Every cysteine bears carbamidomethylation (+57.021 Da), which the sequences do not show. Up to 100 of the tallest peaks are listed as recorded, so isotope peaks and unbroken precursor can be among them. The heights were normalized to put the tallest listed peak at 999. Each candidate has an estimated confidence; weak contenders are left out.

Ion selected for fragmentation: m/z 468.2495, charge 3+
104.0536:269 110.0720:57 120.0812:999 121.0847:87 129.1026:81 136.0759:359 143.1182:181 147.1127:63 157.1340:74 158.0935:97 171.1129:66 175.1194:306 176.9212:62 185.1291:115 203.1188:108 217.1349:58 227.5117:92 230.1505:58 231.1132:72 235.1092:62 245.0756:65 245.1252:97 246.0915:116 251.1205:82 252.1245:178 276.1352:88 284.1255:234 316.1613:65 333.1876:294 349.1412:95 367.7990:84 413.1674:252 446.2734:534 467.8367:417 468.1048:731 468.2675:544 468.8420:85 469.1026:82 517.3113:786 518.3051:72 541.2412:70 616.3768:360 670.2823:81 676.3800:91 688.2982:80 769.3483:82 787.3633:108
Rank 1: QFPADEVVALASR
Probability correct: 0.99
PTMs: none
Monoisotopic mass: 1401.7252 Da
Error: +1.0 ppm
Share of listed intensity explained: 57%
Bond coverage: 7 of 12
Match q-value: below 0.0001
Protein match: Aspartate-semialdehyde dehydrogenase (asd, A1B5R5)
Residues: 26-38
Taxon: Paracoccus denitrificans
Observed mass: 1401.727 Da
Fragment matches: 175.1194 (y1); 333.1876 (y3); 446.2734 (y4); 517.3113 (y5); 616.3768 (y6); 276.1352 (b2); 688.2982 (b6); 787.3633 (b7); 158.0935 (y1-NH3); 245.1252 (y2-NH3); 316.1613 (y3-NH3); 541.2412 (b5-H2O); 670.2823 (b6-H2O); 769.3483 (b7-H2O); 143.1182 (internal VA-CO); 157.1340 (internal AL-CO); 171.1129 (internal VA); 185.1291 (internal AL); 245.0756 (internal DE); 284.1255 (internal PAD); 413.1674 (internal PADE); 120.0812 (F immonium); 121.0847 (F immonium M+1)

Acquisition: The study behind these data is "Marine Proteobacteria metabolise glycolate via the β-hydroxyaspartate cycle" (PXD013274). The sample derives from Paracoccus denitrificans PD1222. Experimental condition: strain: PD1222; material: cells; time: mid-exponential phase; extract: SDS lysate, tryptic peptides (SP3). The digest was prepared with trypsin. The spectra were recorded on Q Exactive.